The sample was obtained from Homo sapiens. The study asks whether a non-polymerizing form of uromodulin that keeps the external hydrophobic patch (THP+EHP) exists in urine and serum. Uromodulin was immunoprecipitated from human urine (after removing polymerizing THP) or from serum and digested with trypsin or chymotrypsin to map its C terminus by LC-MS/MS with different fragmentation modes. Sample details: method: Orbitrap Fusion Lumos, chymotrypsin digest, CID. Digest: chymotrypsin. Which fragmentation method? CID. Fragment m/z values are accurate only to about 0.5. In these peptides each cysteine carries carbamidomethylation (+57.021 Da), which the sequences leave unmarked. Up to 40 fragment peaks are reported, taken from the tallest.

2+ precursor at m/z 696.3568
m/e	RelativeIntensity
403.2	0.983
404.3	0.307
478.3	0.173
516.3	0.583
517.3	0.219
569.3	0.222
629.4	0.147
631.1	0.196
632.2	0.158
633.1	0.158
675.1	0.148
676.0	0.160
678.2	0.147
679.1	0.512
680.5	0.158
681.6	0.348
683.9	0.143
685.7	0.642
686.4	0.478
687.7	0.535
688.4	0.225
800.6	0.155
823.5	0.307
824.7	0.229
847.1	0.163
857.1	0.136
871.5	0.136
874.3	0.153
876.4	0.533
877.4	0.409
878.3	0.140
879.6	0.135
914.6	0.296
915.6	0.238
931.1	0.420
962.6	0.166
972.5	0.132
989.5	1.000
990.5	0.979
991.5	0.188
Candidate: TNFDPSTLLPSSL [0.90]
Modified residues: none; Formula: C62H98N14O22; Monoisotopic mass: 1390.6980 Da; Precursor error: +0.7 ppm; Matched intensity: 39%; Taxon: Homo sapiens; Observed mass: 1390.699 Da; Order not fixed by the main ion series: T1-D4, P5-T7, P10-L13
Assigned peaks:
403.2 y4
404.3 y4 M+1
478.3 b4
516.3 y5
517.3 y5 M+1
629.4 y6
687.7 prec-H2O++
876.4 b8
914.6 y9
972.5 b9-NH3
989.5 b9